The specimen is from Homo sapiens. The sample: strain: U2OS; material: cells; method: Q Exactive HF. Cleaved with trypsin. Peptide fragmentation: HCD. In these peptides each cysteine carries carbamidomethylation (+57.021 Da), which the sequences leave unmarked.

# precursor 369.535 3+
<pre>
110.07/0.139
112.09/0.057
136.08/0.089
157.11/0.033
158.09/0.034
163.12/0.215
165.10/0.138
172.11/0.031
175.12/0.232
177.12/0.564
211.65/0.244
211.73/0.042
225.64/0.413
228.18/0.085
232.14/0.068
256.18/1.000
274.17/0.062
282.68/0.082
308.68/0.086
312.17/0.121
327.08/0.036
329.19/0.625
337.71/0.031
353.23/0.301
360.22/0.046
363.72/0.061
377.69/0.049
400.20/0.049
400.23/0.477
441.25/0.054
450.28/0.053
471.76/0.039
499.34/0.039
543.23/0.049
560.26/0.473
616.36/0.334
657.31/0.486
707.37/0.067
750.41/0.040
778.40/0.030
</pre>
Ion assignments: 175.12 = y1 | 232.14 = y2 | 329.19 = y3 | 165.10 = y3(2+) | 400.23 = y4 | 560.26 = y5 | 657.31 = y6 | 377.69 = y7(2+) | 256.18 = b2 | 353.23 = b3 | 177.12 = b3(2+) | 450.28 = b4 | 225.64 = b4(2+) | 274.17 = b5(2+) | 707.37 = b6 | 778.40 = b7 | 157.11 = y1-H2O | 158.09 = y1-NH3 | 312.17 = y3-NH3 | 543.23 = y5-NH3 | 228.18 = a2 | 750.41 = a7 | 112.09 = Imm-R-NH3
Proposed sequence: RVPPPCAPGR
ID confidence: 99%
Alternative assignments: none close
Modified residues: only the fixed ones
Molecular formula: C47H79N17O12S
Calculated monoisotopic mass: 1105.5815 Da
Backbone bonds with an ion: 8 of 9